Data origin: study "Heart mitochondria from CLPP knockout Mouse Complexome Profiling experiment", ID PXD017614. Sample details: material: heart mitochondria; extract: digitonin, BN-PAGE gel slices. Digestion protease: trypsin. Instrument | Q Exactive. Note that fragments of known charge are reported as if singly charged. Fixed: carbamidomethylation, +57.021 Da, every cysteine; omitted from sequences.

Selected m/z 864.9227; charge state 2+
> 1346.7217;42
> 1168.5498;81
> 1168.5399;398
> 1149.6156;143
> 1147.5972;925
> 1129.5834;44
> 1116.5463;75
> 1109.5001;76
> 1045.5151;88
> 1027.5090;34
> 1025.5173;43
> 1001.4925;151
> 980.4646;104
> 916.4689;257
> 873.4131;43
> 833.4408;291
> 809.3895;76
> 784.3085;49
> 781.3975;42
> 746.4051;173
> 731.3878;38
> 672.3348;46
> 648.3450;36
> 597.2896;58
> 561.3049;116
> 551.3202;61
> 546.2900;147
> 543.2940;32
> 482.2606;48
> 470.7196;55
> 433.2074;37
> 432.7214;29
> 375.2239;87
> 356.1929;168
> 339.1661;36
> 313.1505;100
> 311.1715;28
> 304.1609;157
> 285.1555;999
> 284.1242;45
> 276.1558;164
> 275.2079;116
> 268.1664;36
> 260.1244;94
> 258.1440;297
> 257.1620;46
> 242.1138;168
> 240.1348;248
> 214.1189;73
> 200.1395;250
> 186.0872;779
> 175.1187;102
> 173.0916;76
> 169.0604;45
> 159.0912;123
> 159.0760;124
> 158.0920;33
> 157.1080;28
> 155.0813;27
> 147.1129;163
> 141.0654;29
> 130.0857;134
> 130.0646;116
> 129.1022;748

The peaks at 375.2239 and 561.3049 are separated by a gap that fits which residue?
The step is 186.0810; tryptophan (W) has residue mass 186.0793 and matches it.

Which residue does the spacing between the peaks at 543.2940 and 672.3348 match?
They sit 129.0408 apart, and that matches glutamate (E) (residue mass 129.0426).

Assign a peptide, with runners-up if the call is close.
* RKEEEHMIDWVEK (near certain, 99%)

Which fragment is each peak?
  147.1129 y1
  276.1558 y2
  375.2239 y3
  561.3049 y4
  543.2940 b4
  672.3348 b5
  809.3895 b6
  470.7196 b7^2
  1168.5399 b9
  129.1022 y1-H2O
  130.0857 y1-NH3
  258.1440 y2-H2O
  1168.5498 y9-H2O
  781.3975 a6
  159.0912 imm W

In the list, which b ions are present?
b4, b5, b6, b7 and b9.